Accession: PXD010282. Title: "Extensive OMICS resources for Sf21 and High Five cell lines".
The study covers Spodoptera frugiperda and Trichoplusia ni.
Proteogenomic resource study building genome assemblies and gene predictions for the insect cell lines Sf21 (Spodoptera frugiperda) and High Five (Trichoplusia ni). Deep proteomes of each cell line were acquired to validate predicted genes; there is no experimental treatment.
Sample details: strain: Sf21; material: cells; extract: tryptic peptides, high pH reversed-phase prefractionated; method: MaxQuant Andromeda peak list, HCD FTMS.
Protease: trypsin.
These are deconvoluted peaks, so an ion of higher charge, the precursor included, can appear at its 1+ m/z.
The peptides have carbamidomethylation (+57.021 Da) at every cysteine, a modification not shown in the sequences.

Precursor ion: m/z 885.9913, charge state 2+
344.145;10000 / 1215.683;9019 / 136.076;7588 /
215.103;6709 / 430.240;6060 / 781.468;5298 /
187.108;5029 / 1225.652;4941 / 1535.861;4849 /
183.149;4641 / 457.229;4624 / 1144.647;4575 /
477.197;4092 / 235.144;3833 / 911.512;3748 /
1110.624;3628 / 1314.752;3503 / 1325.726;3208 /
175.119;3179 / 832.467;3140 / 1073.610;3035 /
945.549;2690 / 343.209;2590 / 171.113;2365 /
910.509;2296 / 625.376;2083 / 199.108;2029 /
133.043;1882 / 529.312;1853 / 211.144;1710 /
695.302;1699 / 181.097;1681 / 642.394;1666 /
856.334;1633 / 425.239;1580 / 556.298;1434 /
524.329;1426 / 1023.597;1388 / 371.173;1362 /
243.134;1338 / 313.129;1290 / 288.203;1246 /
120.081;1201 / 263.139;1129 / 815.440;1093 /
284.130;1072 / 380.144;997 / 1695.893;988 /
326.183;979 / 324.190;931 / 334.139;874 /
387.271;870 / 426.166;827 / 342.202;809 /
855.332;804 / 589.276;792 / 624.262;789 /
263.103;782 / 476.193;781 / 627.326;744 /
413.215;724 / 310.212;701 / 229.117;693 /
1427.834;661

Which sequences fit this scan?
DVELVAAQLW[+3.9949]LVSPAR
Posterior probability: 90%

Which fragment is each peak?
internal-VA = 171.113, y1 = 175.119, a2 = 187.108, b2 = 215.103, internal-VE = 229.117, internal-EL = 243.134, internal-VEL-18 = 324.190, y3-17 = 326.183, internal-VEL = 342.202, y3 = 343.209, b3 = 344.145, y4-17 = 413.215, y4 = 430.240, b4 = 457.229, y5 = 529.312, b5 = 556.298, y6 = 642.394, y7-17 = 815.440, y7 = 832.467, y8 = 945.549, y9 = 1073.610, y10 = 1144.647, y11 = 1215.683, b11-17 = 1225.652, y12 = 1314.752, y13 = 1427.834

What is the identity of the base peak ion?
You are looking at b3 at m/z 344.145, which corresponds to the first 3 residues (DVE), charge 1+.

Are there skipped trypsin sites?
Zero.